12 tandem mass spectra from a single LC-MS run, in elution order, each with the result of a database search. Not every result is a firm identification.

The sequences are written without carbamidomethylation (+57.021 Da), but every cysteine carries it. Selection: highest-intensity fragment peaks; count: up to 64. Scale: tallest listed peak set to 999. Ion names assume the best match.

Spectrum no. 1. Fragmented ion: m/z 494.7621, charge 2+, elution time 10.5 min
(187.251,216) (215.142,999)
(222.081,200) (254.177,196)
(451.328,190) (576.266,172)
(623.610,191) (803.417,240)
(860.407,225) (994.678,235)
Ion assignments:
- y5, 576.266
- y8, 803.417
- y9, 860.407
Peptide matches:
* KGAGVTGENR (0.90)
Calculated mass: 987.5098 Da
Mass error: -0.1 ppm
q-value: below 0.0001
Stretches of unproven order: A3-V5, T6-R10

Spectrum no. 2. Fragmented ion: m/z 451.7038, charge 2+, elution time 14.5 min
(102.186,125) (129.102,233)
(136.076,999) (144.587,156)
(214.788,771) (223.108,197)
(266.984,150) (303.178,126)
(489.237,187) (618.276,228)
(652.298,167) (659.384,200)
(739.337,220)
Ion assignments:
- y2, 303.178
- y4, 489.237
- y5, 652.298
- y6, 739.337
- a2, 223.108
- imm. Y, 136.076
Peptide matches:
* YSYGEQR (0.99)
Calculated mass: 901.3930 Da
Mass error: +0.1 ppm
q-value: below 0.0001
From protein: Haloalkane dehalogenase 3 (dhaA, P9WMR9)
Protein's organism: Mycobacterium tuberculosis
Stretches of unproven order: G4-E5, Q6-R7

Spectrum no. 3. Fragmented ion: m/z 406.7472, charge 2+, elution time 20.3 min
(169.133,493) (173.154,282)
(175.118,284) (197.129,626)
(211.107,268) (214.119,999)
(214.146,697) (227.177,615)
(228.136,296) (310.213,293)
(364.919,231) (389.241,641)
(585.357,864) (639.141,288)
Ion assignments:
- y3, 389.241
- y5, 585.357
- b2, 228.136
- b2-NH3, 211.107
- internal-PVL, 310.213
Peptide matches:
* VQPVLEK (0.85)
Calculated mass: 811.4804 Da
Mass error: -0.6 ppm
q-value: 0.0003
From protein: Multifunctional 2-oxoglutarate metabolism enzyme (kgd, P9WIS5)
Protein's organism: Mycobacterium tuberculosis
Stretches of unproven order: V1-Q2, P3-V4, L5-K7

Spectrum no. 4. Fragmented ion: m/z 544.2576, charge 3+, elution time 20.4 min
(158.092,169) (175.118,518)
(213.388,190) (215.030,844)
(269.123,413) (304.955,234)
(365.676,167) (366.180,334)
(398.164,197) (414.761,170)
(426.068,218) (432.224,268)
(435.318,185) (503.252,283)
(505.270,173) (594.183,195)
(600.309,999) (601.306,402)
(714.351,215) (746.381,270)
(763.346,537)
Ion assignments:
- y1, 175.118
- y4, 432.224
- y5, 503.252
- y6, 600.309
- y7, 714.351
- b3, 366.180
- b7, 763.346
- y1-NH3, 158.092
- internal-NPG, 269.123
- internal-PDAN, 398.164
Peptide matches:
* DLHPDANPGNPAAGER (0.90)
Calculated mass: 1629.7495 Da
Mass error: +0.9 ppm
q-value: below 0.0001
From protein: Chaperone protein DnaJ 1 (dnaJ1, P9WNV9)
Protein's organism: Mycobacterium tuberculosis
Stretches of unproven order: D1-H3, P4-N7, P8-G9, A13-E15

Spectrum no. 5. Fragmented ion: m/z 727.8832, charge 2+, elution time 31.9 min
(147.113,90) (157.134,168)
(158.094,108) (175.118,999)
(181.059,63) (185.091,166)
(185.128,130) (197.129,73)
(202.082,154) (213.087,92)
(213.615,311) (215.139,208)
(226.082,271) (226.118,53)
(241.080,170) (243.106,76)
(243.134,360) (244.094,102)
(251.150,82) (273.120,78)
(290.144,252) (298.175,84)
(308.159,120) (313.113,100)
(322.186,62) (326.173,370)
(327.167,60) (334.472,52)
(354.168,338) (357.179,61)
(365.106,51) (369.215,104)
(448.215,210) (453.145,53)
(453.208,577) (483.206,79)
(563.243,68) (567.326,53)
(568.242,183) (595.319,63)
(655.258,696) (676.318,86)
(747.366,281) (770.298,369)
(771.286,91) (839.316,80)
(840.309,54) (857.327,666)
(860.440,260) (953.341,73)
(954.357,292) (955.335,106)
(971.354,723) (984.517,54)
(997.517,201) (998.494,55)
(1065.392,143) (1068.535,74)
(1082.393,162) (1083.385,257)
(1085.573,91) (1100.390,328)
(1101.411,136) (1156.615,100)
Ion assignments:
- y1, 175.118
- y2, 290.144
- y4, 448.215
- y5, 563.243
- y6, 676.318
- y7, 747.366
- y8, 860.440
- y9, 997.517
- y10, 1068.535
- b2, 185.128
- b6, 595.319
- y1-NH3, 158.094
- y2-NH3, 273.120
- b4-H2O, 369.215
- a2, 157.134
- a6, 567.326
- internal-AHL, 322.186
Peptide matches:
* AITTAHLALDSADR (0.99)
Calculated mass: 1453.7525 Da
Mass error: -0.5 ppm
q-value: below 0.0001
From protein: 2,3-bisphosphoglycerate-dependent phosphoglycerate mutase (gpmA, P9WIC9)
Protein's organism: Mycobacterium tuberculosis
Stretches of unproven order: A1-I2, S11-A12

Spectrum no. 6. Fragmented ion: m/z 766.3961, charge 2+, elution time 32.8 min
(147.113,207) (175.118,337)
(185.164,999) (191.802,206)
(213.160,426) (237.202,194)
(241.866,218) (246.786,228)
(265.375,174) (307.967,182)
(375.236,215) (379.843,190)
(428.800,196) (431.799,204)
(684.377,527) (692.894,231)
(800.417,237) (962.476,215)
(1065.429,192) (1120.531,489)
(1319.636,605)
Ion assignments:
- y1, 175.118
- y3, 375.236
- y6, 684.377
- y8, 962.476
- y10, 1120.531
- y13, 1319.636
- b2, 213.160
- a2, 185.164
Peptide matches:
* VIAGAGTYDTAHSIR (0.90)
Calculated mass: 1530.7791 Da
Mass error: -0.9 ppm
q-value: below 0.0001
From protein: 4-hydroxy-tetrahydrodipicolinate synthase (dapA, P9WP25)
Protein's organism: Mycobacterium tuberculosis
Stretches of unproven order: V1-I2, A3-A5, G6-T7, Y8-D9, T10-H12, S13-I14

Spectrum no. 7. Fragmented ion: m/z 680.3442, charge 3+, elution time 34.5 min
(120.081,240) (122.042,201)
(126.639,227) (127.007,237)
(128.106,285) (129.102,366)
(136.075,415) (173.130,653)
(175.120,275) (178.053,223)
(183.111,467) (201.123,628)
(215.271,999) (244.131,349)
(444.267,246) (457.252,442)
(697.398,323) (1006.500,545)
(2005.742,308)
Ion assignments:
- y2, 244.131
- y4, 457.252
- y9, 1006.500
- b2, 201.123
- b2-H2O, 183.111
- a2, 173.130
- imm. F, 120.081
- imm. Y, 136.075
Peptide matches:
* VTVTFQDNKGTYEVGRPQ (0.60)

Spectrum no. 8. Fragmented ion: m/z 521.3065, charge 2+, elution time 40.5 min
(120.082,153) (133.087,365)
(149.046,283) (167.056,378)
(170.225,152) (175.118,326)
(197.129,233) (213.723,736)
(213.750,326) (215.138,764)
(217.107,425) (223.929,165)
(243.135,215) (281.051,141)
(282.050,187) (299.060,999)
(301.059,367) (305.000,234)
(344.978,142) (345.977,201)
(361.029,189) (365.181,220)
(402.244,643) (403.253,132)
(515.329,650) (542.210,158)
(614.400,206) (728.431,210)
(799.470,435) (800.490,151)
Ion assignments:
- y1, 175.118
- y4, 402.244
- y5, 515.329
- y6, 614.400
- y7, 728.431
- y8, 799.470
- b2, 243.135
- a2, 215.138
Peptide matches:
* ELANVLGVAR (0.99)
Calculated mass: 1040.5978 Da
Mass error: +0.6 ppm
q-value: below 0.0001
From protein: Uncharacterized protein MT2285 (MT2285, P9WLH8)
Protein's organism: Mycobacterium tuberculosis
Stretches of unproven order: E1-L2, G7-A9

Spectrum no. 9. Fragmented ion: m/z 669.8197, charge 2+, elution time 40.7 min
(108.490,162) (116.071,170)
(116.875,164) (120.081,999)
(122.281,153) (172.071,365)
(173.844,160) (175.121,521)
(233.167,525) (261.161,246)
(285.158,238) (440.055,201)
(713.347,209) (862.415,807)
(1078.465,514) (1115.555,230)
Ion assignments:
- y1, 175.121
- y7, 862.415
- y9, 1078.465
- b2, 261.161
- a2, 233.167
- imm. F, 120.081
Peptide matches:
* FLDTPAEQFDR (0.90)
Calculated mass: 1337.6252 Da
Mass error: -0.2 ppm
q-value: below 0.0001
From protein: Probable oxidoreductase EphD (ephD, P9WGS3)
Protein's organism: Mycobacterium tuberculosis
Stretches of unproven order: F1-L2, D3-T4, P5-D10

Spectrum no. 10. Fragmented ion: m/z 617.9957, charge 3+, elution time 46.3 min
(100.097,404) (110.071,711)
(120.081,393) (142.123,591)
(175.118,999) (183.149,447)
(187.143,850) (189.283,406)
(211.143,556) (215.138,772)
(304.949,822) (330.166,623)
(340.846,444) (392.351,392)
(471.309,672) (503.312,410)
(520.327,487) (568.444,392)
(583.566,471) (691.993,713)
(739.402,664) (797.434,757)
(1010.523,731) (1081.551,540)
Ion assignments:
- y1, 175.118
- y4, 471.309
- y6, 739.402
- y9, 1010.523
- y10, 1081.551
- b2, 215.138
- b3, 330.166
- a2, 187.143
- imm. H, 110.071
Peptide matches:
* LTDLSAAVAAAEHMPAKR (0.90)
Calculated mass: 1850.9673 Da
Mass error: -1.1 ppm
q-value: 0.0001
Stretches of unproven order: L1-T2, L4-V8, A10-E12, H13-M14, P15-K17

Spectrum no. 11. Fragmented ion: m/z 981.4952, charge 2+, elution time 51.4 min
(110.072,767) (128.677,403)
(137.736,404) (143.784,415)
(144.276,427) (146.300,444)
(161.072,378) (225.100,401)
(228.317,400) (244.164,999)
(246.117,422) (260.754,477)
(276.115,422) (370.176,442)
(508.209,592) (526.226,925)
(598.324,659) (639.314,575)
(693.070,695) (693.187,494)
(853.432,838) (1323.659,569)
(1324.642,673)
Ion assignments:
- y2, 244.164
- y5, 598.324
- y8, 853.432
- y12, 1323.659
- b5, 526.226
- b6, 639.314
- b5-H2O, 508.209
- internal-SH, 225.100
- imm. H, 110.072
Peptide matches:
* DSVSHIIDELGPTPEQPK (0.90)
Calculated mass: 1960.9742 Da
Mass error: +0.8 ppm
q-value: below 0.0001
Stretches of unproven order: D1-H5, I7-L10, G11-T13, P14-Q16, P17-K18

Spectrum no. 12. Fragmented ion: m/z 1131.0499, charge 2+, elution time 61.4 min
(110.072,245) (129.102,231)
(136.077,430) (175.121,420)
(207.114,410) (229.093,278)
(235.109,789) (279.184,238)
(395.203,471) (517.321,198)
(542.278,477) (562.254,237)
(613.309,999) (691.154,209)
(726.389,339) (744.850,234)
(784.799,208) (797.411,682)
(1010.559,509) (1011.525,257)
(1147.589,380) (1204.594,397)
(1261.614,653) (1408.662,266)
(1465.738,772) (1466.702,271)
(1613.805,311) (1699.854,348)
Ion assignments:
- y3, 395.203
- y4, 542.278
- y5, 613.309
- y6, 726.389
- y9, 1010.559
- y10, 1147.589
- y14, 1465.738
- y16, 1699.854
- b2, 235.109
- b5, 562.254
- a2, 207.114
- internal-NN, 229.093
- imm. H, 110.072
- imm. Y, 136.077
Peptide matches:
* YAVNNSFGFGGHNVALAFGRY (0.90)
Calculated mass: 2260.0814 Da
Mass error: +1.7 ppm
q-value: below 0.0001
From protein: 3-oxoacyl-[acyl-carrier-protein] synthase 1 (kasA, P9WQD9)
Protein's organism: Mycobacterium tuberculosis
Stretches of unproven order: Y1-A2, V3-N5, S6-F7, G8-G11, N13-A15, G19-Y21

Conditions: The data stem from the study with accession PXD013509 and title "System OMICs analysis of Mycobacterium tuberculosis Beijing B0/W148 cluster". The biological source of the sample is Mycobacterium tuberculosis. Proteogenomic and multi-omics characterisation of Mycobacterium tuberculosis strain RUS_B0, a representative of the Beijing B0/W148 cluster, compared with reference strain H37Rv. Label-free proteomics of cultured cells was combined with genome and RNA-seq data to find expression differences, correct gene start sites and identify new genes; the H37Rv proteome came from a separate dataset. Recorded for this sample: material: cells; medium: Middlebrook 7H9 with OADC; extract: whole-cell lysate, in-gel trypsin digest. For digestion, trypsin was used. Mass spectrometer: Q Exactive.